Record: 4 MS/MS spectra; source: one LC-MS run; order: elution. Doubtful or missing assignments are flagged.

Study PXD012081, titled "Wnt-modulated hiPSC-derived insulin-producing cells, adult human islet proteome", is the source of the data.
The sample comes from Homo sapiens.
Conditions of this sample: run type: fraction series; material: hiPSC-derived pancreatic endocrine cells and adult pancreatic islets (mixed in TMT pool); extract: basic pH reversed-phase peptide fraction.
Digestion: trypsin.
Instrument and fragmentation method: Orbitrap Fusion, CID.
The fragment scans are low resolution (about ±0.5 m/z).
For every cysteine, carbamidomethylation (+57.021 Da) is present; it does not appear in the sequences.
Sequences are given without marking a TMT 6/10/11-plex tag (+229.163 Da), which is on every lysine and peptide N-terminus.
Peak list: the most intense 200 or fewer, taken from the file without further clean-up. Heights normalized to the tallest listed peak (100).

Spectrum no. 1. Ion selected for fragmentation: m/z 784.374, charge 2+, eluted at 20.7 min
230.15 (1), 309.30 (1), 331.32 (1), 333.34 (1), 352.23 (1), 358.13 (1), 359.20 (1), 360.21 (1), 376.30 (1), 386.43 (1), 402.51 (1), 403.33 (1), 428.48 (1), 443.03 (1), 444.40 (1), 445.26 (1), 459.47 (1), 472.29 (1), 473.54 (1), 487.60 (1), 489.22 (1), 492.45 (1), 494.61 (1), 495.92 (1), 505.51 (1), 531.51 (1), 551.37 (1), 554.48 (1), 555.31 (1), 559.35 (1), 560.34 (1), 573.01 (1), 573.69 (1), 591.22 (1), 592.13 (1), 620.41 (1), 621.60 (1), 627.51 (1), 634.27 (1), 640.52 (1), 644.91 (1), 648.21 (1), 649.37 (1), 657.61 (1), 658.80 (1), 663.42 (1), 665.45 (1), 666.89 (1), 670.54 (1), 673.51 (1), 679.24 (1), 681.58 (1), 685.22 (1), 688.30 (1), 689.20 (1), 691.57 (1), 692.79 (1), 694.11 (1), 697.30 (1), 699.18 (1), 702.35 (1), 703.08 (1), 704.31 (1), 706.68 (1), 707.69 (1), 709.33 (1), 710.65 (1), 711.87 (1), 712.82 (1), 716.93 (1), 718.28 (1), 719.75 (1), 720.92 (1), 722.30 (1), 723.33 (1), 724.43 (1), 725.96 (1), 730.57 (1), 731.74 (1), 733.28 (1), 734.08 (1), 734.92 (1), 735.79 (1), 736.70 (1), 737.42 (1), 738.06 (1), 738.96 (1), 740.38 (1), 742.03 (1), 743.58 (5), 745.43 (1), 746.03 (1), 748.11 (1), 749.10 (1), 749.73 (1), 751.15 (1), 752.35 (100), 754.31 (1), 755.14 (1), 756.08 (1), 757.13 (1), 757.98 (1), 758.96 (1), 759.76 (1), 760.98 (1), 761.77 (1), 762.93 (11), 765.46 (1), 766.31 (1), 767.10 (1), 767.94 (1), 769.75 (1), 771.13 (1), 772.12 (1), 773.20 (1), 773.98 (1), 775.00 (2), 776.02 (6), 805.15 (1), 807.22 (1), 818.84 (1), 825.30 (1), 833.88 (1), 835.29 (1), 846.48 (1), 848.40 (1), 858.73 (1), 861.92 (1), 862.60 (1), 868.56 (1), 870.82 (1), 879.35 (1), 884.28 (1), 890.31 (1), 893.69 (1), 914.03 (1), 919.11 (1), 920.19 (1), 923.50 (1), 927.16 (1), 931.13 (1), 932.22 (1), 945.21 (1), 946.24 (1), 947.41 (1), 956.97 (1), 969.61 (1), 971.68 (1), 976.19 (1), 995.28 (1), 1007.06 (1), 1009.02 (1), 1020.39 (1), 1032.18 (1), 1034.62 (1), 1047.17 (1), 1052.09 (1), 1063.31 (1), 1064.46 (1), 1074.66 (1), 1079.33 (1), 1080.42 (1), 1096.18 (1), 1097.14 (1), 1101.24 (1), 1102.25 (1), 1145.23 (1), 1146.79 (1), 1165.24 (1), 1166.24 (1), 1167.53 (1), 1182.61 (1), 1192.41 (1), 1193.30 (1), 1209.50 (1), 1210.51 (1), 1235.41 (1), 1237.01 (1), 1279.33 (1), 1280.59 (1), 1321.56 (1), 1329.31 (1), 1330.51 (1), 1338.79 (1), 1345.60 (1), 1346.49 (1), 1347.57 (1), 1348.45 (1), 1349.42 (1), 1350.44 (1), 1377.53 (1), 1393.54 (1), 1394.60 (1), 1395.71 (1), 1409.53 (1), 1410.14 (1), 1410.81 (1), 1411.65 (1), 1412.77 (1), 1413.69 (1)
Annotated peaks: precursor-NH3++ at 776.02
Best hit: ELSM(ox)ECGLNNR (0.60)
Measured neutral mass: 1566.733 Da

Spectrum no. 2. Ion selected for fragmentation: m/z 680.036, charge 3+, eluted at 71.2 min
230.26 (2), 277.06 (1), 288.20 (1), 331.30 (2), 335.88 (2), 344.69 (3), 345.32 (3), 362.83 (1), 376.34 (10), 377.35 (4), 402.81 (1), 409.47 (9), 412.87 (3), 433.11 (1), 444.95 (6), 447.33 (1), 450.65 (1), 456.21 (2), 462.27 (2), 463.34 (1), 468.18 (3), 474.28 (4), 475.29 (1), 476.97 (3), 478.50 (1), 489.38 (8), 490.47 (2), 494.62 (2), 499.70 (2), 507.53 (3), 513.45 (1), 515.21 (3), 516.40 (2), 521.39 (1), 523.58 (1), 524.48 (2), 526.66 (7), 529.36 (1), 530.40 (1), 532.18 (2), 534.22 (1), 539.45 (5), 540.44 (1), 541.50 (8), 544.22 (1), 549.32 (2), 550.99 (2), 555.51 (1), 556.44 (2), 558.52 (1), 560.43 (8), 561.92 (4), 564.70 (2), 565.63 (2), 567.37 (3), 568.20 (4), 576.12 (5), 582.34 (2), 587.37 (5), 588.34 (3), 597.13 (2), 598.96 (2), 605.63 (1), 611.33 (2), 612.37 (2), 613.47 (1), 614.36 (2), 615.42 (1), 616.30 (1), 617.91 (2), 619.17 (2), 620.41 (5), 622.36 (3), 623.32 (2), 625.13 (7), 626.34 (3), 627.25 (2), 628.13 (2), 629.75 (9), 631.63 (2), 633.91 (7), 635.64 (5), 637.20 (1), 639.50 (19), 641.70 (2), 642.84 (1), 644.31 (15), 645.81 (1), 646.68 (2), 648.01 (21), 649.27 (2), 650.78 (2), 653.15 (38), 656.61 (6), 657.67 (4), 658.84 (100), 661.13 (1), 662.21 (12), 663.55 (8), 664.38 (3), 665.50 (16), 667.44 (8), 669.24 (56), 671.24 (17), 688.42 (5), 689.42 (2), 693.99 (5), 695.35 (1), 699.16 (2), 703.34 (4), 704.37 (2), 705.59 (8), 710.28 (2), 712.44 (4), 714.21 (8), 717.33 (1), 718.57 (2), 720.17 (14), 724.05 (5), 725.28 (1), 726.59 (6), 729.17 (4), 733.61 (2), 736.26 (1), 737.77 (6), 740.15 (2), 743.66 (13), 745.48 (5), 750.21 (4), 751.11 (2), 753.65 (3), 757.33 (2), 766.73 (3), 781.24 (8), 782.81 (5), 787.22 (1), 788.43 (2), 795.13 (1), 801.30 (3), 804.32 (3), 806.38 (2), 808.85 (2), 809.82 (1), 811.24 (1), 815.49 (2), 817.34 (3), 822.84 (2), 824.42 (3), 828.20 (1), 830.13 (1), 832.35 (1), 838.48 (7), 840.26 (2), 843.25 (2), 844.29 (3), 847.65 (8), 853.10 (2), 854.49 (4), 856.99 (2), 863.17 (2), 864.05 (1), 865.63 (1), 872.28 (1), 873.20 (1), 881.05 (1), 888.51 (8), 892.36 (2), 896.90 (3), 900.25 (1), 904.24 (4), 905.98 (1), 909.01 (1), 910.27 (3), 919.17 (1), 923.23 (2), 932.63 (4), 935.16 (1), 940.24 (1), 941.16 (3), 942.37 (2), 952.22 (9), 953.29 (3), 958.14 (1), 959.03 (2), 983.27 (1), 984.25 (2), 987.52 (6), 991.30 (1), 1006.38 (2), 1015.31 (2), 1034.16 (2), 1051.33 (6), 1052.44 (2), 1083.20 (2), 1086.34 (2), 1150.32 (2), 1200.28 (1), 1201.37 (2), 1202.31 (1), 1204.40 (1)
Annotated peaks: y3 at 345.32, b5++ at 409.47, y4 at 474.28, y4 isotope at 475.29, b3 at 541.50, y5 at 587.37, b4 at 688.42, b4 isotope at 689.42, b6 at 888.51, b7 at 987.52
Best hit: TPLM(ox)EAVVNNHLEVAR (0.90)
Intensity explained: 6% | Backbone bonds with an ion: 8 of 15 | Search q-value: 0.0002 | Protein match: Histone-lysine N-methyltransferase EHMT2 (EHMT2, Q96KQ7) | Measured neutral mass: 2037.086 Da

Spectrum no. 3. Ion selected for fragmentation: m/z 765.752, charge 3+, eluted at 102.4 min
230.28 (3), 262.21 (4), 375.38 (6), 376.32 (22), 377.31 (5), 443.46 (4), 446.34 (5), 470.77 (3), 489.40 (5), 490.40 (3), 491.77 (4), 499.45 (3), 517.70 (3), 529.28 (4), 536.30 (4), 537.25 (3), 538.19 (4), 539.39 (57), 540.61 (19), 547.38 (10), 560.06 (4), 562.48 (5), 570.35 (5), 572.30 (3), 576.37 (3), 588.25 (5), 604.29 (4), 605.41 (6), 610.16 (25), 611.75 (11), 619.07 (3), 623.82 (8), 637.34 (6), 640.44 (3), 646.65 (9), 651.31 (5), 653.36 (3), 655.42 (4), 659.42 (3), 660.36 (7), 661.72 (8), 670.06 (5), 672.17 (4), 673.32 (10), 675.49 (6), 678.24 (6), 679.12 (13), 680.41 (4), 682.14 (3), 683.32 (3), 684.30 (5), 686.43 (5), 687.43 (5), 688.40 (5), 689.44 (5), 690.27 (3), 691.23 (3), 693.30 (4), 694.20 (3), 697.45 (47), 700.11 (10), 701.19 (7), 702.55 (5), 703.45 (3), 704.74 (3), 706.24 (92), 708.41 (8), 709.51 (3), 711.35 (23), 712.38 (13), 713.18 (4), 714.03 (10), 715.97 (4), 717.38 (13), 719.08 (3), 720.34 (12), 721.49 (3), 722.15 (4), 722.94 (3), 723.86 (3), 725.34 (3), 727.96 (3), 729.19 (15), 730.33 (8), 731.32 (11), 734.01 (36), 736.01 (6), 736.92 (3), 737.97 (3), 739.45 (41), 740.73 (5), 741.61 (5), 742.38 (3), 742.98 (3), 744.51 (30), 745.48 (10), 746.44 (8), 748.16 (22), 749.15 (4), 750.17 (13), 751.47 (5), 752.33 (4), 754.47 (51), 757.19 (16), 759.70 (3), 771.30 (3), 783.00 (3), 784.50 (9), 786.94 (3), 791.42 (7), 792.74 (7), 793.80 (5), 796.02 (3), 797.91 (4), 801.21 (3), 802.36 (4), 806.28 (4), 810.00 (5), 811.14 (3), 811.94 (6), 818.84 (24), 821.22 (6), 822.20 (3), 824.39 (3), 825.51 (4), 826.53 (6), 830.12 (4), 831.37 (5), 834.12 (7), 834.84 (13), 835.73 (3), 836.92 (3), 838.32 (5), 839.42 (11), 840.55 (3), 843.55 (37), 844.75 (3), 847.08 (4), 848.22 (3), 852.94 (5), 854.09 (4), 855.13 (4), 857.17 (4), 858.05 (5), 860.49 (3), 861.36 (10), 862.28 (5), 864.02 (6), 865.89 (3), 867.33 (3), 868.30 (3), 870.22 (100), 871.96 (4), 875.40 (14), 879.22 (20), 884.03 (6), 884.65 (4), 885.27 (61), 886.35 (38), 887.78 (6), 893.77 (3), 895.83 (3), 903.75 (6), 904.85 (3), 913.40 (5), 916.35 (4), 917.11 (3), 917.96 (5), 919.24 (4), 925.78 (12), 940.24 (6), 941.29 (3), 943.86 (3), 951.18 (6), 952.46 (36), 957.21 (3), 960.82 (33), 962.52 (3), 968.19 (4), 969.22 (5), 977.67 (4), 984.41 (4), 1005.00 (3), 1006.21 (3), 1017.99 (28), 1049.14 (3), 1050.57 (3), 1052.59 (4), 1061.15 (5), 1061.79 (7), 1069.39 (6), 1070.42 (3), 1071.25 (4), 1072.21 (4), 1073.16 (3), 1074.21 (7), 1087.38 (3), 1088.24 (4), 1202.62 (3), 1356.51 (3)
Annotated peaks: y1 at 376.32, y1 isotope at 377.31, y2 at 539.39, b4 at 570.35, y3 at 610.16, b5 at 684.30, y10++ at 706.24, y4 at 711.35, y4 isotope at 712.38, b12++ at 729.19, b6 at 771.30, y5 at 839.42, y5 isotope at 840.55, b14++ at 843.55, b15-H2O++ at 870.22, b15++ at 879.22, b7 at 885.27, b7 isotope at 886.35, b16++ at 960.82
Best hit: VLGANSNPPEFTQTAYK (0.99)
Intensity explained: 32% | Backbone bonds with an ion: 9 of 16 | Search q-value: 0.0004 | Protein match: Protocadherin Fat 1 (FAT1, Q14517) | Measured neutral mass: 2294.234 Da

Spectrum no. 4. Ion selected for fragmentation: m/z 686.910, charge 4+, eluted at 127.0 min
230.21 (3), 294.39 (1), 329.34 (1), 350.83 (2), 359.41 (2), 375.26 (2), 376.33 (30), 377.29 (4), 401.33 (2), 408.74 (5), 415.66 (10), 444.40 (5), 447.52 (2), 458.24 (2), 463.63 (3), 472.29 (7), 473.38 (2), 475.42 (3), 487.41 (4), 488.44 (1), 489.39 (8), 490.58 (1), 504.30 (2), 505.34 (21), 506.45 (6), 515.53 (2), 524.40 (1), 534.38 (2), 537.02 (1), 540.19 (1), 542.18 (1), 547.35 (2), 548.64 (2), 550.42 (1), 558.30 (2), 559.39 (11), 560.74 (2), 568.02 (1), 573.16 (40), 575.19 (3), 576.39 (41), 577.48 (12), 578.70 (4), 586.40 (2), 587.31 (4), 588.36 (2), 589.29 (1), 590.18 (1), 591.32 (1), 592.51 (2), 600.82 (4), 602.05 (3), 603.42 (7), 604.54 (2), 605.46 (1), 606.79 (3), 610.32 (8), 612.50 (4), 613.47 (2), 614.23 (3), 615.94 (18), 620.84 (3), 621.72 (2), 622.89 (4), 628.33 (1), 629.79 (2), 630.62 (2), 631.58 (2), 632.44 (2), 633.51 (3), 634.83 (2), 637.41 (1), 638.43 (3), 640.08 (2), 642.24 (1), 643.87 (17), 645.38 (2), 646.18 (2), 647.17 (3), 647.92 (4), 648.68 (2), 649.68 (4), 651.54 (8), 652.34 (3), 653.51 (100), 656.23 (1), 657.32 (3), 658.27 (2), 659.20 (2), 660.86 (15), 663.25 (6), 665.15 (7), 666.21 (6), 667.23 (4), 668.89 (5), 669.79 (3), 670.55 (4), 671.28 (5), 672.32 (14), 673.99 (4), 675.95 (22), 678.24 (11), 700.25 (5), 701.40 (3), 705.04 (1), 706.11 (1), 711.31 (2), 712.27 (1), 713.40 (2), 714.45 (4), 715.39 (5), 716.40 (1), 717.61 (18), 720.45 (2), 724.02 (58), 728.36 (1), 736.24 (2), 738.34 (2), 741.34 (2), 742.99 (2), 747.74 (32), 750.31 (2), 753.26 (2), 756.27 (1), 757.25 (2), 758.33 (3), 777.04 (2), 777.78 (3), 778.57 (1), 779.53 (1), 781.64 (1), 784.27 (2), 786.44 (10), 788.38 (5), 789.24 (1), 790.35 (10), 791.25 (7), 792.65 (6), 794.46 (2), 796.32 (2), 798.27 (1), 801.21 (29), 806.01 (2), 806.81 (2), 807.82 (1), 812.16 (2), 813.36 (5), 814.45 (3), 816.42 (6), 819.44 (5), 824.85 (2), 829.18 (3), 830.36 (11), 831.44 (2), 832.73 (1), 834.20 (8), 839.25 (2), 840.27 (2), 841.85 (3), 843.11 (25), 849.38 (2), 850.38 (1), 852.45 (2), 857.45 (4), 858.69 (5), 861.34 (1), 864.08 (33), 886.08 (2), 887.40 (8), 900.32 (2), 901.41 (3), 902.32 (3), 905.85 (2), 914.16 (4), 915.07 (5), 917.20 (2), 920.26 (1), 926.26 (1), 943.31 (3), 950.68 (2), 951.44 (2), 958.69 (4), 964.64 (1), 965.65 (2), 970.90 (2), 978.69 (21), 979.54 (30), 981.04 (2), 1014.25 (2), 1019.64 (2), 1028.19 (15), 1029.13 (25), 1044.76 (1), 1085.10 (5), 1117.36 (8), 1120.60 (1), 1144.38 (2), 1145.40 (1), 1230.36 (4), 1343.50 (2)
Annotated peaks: y1 at 376.33, y1 isotope at 377.29, b3++ at 415.66, y2 at 505.34, y2 isotope at 506.45, a1 or y3-NH3 at 559.39, y9++ or b6++ at 573.16, y3 at 576.39, y3 isotope at 577.48, b1 at 587.31, b1 isotope at 588.36, b14+++ at 653.51, y4-NH3 or a2 at 672.32, b16+++ at 724.02, b17+++ at 747.74, y13++ or b10++ at 801.21, b14++ at 979.54
Best hit: KLELSDNRVSGGLEVLAEK (0.99)
Intensity explained: 38% | Backbone bonds with an ion: 6 of 18 | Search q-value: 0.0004 | Protein match: Acidic leucine-rich nuclear phosphoprotein 32 family member A (ANP32A, P39687) | Measured neutral mass: 2743.611 Da